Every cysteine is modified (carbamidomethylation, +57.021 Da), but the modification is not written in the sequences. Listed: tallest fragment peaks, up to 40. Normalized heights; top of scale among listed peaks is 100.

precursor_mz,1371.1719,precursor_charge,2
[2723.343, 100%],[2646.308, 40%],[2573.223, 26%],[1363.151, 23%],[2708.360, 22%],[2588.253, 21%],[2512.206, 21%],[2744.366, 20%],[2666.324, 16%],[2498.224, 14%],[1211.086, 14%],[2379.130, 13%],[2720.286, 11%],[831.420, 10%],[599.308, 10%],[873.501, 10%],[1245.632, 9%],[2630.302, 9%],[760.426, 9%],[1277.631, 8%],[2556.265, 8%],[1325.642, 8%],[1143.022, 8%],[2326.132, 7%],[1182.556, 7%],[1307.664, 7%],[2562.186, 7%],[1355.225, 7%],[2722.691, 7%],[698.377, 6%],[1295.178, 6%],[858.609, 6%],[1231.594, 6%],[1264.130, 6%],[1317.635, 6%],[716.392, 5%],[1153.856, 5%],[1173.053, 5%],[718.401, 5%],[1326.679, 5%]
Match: DTITSVVDGYCATLEENINSALDIK
How sure: tentative, 60%
Close rivals: none
Annotation: 831.420 = b8, 599.308 = b6-18, 873.501 = y8, 1245.632 = y11, 760.426 = y7, 698.377 = b7-18, 716.392 = b7

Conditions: The sample derives from Homo sapiens. Conditions of this sample: strain: FreeStyle 293-F; material: cells; treatment: glucagon (1-29); dose: 1 µM; time: 10 min. Proteolysis was carried out with trypsin.